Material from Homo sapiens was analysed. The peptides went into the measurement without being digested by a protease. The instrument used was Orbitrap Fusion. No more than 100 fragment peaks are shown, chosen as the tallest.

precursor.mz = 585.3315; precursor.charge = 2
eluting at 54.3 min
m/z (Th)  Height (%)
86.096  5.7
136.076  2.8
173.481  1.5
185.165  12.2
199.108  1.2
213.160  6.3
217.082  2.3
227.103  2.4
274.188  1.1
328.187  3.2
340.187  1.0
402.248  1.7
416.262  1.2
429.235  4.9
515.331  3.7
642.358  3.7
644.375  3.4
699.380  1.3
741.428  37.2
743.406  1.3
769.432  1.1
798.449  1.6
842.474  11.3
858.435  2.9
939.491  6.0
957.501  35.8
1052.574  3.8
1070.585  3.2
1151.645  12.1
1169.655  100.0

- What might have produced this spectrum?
  VLDTPEIQRV
Conf.: very high
Runners-up: nothing close

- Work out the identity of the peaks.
  Imm-L/I (86.096), a2 (185.165), TP internal (199.108), b2 (213.160), DT internal (217.082), PE internal (227.103), y2 (274.188), b3 (328.187), PEI internal (340.187), y3 (402.248), b4 (429.235), y4 (515.331), y5 (644.375), y6 (741.428), y7 (842.474), y8-H2O (939.491), y8 (957.501), b9 (1052.574), y9 (1070.585), prec (1169.655)

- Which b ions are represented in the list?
  b2, b3, b4 and b9.